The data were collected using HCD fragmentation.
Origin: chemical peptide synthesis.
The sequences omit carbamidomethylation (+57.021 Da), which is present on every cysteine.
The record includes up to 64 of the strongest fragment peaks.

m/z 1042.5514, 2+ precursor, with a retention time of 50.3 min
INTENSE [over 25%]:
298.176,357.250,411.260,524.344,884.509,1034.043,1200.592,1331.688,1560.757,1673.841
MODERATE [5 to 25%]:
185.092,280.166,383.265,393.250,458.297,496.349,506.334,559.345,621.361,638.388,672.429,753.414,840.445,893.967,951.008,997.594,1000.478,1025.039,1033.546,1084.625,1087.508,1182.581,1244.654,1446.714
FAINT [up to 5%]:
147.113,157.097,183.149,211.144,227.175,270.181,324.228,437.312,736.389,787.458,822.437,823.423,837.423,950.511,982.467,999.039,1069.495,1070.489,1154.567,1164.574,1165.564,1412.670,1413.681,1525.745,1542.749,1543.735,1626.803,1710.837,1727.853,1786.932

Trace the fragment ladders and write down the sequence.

The precursor ion (m/z 1042.5514, charge 2+) has a neutral mass of 2083.088 Da.

For the y series, read from the C-terminus and start from water plus a proton (19.018):
y1 147.113: +128.095 = K
y3 357.250: +210.137 = perhaps L/I + P (order unknown)
y4 458.297: +101.047 = T
y5 559.345: +101.048 = T
y6 672.429: +113.084 = L/I
y7 787.458: +115.029 = D
y8 884.509: +97.051 = P
y9 997.594: +113.085 = L/I
y10 1084.625: +87.031 = S
y11 1244.654: +160.029 = C(+57.02)
y12 1331.688: +87.034 = S
y13 1446.714: +115.026 = D
y14 1560.757: +114.043 = N
y15 1673.841: +113.084 = L/I
y16 1786.932: +113.091 = L/I
Whole peptide (MH+) minus the last y ion: 297.16 = unidentified residues

From a start of one proton (1.007), the b ions read from the N-terminal end:
b2 185.092: +184.085 = perhaps P + S (order unknown)
b3 298.176: +113.084 = L/I
b4 411.260: +113.084 = L/I
b5 524.344: +113.084 = L/I
b6 638.388: +114.044 = N
b7 753.414: +115.026 = D
b8 840.445: +87.031 = S
b9 1000.478: +160.033 = C(+57.02)
b10 1087.508: +87.030 = S
b11 1200.592: +113.084 = L/I
b13 1412.670: +212.078 = perhaps D + P (order unknown)
b14 1525.745: +113.075 = L/I
b15 1626.803: +101.058 = T
b16 1727.853: +101.050 = T
Delta (MH+ - H2O - last b): 338.23 = unidentified residues

Putting the steps together: [184.085 Da]LLLNDSCSLPDLTT[210.137 Da]K. This is not a full sequence. Each L may be isoleucine.

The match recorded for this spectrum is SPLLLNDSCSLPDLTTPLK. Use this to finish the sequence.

- SP: calculated 184.085, observed 184.085
- PL: calculated 210.137, observed 210.137
Calculated mass 2083.087 Da; observed 2083.088 Da.

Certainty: firm, 99%
Peak labels: [(147.113, "y(1)"), (357.250, "y(3)"), (458.297, "y(4)"), (559.345, "y(5)"), (672.429, "y(6)"), (787.458, "y(7)"), (884.509, "y(8)"), (997.594, "y(9)"), (1084.625, "y(10)"), (1244.654, "y(11)"), (1331.688, "y(12)"), (1446.714, "y(13)"), (1560.757, "y(14)"), (1673.841, "y(15)"), (837.423, "y(15)++"), (1786.932, "y(16)"), (893.967, "y(16)++"), (950.511, "y(17)++"), (999.039, "y(18)++"), (185.092, "b(2)"), (298.176, "b(3)"), (411.260, "b(4)"), (524.344, "b(5)"), (638.388, "b(6)"), (753.414, "b(7)"), (840.445, "b(8)"), (1000.478, "b(9)"), (1087.508, "b(10)"), (1200.592, "b(11)"), (1412.670, "b(13)"), (1525.745, "b(14)"), (1626.803, "b(15)"), (1727.853, "b(16)"), (1542.749, "y(14)-H2O"), (1543.735, "y(14)-NH3"), (280.166, "b(3)-H2O"), (393.250, "b(4)-H2O"), (506.334, "b(5)-H2O"), (621.361, "b(6)-NH3"), (736.389, "b(7)-NH3"), (822.437, "b(8)-H2O"), (823.423, "b(8)-NH3"), (982.467, "b(9)-H2O"), (1069.495, "b(10)-H2O"), (1070.489, "b(10)-NH3"), (1182.581, "b(11)-H2O"), (1710.837, "b(16)-NH3"), (157.097, "a(2)"), (270.181, "a(3)"), (383.265, "a(4)"), (496.349, "a(5)"), (1033.546, "prec-H2O++"), (1034.043, "prec-NH3++"), (183.149, "internal-PL-CO"), (211.144, "internal-PL"), (227.175, "internal-LL"), (324.228, "internal-PLL"), (437.312, "internal-PLLL"), (951.008, "y(17)++ M+1"), (1413.681, "b(13) M+1")]